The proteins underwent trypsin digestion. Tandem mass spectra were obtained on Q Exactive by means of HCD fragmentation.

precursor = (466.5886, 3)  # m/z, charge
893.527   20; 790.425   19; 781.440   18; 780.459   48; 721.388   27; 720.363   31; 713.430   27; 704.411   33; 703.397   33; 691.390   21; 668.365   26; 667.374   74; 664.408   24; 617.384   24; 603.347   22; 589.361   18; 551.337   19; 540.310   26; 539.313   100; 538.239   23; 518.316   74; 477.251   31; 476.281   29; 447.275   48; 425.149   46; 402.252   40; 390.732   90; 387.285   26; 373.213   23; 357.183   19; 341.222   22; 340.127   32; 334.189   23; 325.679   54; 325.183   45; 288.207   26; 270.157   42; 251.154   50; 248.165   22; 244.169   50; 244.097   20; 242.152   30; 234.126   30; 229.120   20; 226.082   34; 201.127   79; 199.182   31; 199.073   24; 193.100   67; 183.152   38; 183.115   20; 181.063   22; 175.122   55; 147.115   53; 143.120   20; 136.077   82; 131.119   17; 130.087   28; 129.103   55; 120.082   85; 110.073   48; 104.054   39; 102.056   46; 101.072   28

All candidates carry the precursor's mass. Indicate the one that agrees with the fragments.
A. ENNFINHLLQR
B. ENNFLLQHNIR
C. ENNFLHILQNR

Chosen: B (ENNFLLQHNIR). Matched b and y ions: 6 for A, 11 for B and 6 for C.

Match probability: 99%
What each peak is: 539.313 is y4 | 390.732 is y6^2 | 120.082 is imm F | 667.374 is y5 | 175.122 is y1 | 325.679 is y5-NH3^2 | 780.459 is y6 | 110.073 is imm H | 447.275 is y7^2 | 102.056 is a1 | 270.157 is y4^2 | 402.252 is y3 | 226.082 is b2-H2O | 340.127 is b3-H2O | 101.072 is imm Q | 288.207 is y2 | 334.189 is y5^2 | 244.097 is b2